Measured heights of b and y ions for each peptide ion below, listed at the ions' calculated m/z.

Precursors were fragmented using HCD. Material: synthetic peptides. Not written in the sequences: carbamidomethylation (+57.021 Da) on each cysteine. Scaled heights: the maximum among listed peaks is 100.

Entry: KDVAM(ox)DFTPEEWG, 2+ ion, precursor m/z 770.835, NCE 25
244.129 2 b2
262.119 84 y2
343.198 7 b3
391.161 7 y3
414.235 6 b4
462.710 2 b8^2
561.270 11 b5
575.758 8 b10^2
617.257 69 y5
640.279 24 b11^2
676.297 6 b6
718.304 14 y6
733.319 21 b12^2
823.365 21 b7
924.413 100 b8
1021.466 2 b9
1150.509 24 b10
1279.551 91 b11

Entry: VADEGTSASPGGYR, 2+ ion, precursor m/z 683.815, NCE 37
171.113 34 b2
175.119 17 y1
286.140 43 b3
338.182 3 y2
395.204 3 y3
415.182 3 b4
452.225 6 y4
549.278 88 y5
636.310 69 y6
707.347 59 y7
794.379 96 y8
895.427 40 y9
952.448 100 y10
1081.491 30 y11
1196.518 37 y12
1267.555 13 y13

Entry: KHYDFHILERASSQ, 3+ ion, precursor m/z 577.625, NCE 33
147.076 100 y1
234.108 9 y2
266.161 12 b2
392.178 11 y4
414.693 36 b6^2
429.224 3 b3
471.235 9 b7^2
520.778 13 y9^2
544.251 11 b4
548.279 8 y5
594.312 12 y10^2
651.826 3 y11^2
677.321 23 y6
691.320 4 b5
733.357 20 y12^2
790.405 64 y7
792.900 4 b13^2
801.887 27 y13^2
828.379 9 b6
903.489 29 y8
1040.548 4 y9
1187.617 1 y10

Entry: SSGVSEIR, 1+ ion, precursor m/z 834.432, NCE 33
175.119 66 y1
232.093 15 b3
288.203 100 y2
331.161 15 b4
418.193 7 b5
547.236 19 b6

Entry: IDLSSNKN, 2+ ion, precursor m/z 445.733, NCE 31
133.061 14 y1
229.118 100 b2
261.156 48 y2
375.199 18 y3
462.231 35 y4
549.263 86 y5
662.347 79 y6
777.374 86 y7

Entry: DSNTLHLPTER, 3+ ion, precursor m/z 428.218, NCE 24
175.119 7 y1
203.066 28 b2
251.635 24 y4^2
304.162 3 y2
308.177 6 y5^2
376.706 35 y6^2
391.196 2 b7^2
405.209 8 y3
418.157 2 b4
433.248 23 y7^2
483.772 39 y8^2
502.262 100 y4
540.793 85 y9^2
584.309 22 y10^2
615.346 27 y5
668.300 6 b6
752.405 25 y6
865.489 4 y7

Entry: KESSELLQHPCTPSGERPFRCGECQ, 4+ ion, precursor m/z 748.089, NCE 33
147.076 21 y1
258.145 5 b2
307.107 3 y2
345.177 3 b3
526.772 5 b9^2
605.266 3 y9^2
646.607 16 y16^3
674.336 8 b6
692.293 11 y17^3
787.420 5 b7
790.341 26 y13^2
810.368 5 y20^3
840.865 11 y14^2
882.393 8 y22^3
911.404 26 y23^3
915.478 11 b8
920.880 13 y15^2
948.427 8 b24^3
954.418 18 y24^3
969.406 100 y16^2
1037.936 18 y17^2
1052.537 5 b9
1053.424 3 y8
1101.965 8 y18^2
1158.507 5 y19^2

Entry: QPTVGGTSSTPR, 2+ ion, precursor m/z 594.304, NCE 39
175.119 12 y1
226.119 4 b2
272.172 11 y2
373.219 4 y3
460.251 6 y4
547.283 10 y5
648.331 6 y6
705.353 20 y7
762.374 100 y8
861.442 18 y9
962.490 37 y10
1013.490 2 b11
1059.543 3 y11

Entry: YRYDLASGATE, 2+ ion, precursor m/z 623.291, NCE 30
148.060 42 y1
249.108 100 y2
320.172 3 b2
377.167 1 y4
391.695 3 b6^2
435.211 2 b7^2
463.722 8 b8^2
464.199 5 y5
483.235 1 b3
499.241 4 b9^2
535.236 1 y6
549.764 13 b10^2
598.262 17 b4
711.346 15 b5
782.383 37 b6
869.415 22 b7
926.437 50 b8
997.474 77 b9
1098.521 14 b10

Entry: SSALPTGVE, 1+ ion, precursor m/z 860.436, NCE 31
148.060 7 y1
246.108 15 b3
304.150 3 y3
359.193 7 b4
405.198 6 y4
502.251 100 y5
615.335 6 y6
713.383 4 b8

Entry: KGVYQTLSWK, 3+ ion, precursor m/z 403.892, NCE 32
147.113 100 y1
186.124 10 b2
285.192 44 b3
288.661 4 b5^2
333.192 46 y2
420.224 87 y3
448.255 69 b4
533.308 40 y4
576.314 17 b5
634.356 27 y5
677.362 21 b6
790.446 4 b7